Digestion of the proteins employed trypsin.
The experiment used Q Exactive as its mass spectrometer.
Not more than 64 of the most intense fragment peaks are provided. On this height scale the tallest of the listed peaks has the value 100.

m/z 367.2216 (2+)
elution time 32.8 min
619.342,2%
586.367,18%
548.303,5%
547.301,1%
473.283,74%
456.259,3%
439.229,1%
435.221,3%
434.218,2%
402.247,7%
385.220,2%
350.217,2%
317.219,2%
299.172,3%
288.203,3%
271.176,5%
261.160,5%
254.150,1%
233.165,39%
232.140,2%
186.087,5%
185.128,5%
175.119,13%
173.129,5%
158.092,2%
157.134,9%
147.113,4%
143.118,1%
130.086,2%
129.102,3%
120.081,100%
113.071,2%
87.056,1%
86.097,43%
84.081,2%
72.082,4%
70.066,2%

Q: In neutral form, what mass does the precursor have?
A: That works out to 732.429 Da: (m/z − 1.00728) × 2.

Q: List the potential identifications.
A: FLALGGR 99%

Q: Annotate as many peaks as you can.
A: 120.081 = imm. F | 473.283 = y5 | 86.097 = imm. L/I | 233.165 = a2 | 586.367 = y6 | 175.119 = y1 | 157.134 = internal LA-CO | 402.247 = y4 | 185.128 = internal LA | 261.160 = b2 | 456.259 = y5-NH3 | 299.172 = internal ALGG | 158.092 = y1-NH3 | 385.220 = y4-NH3 | 232.140 = y2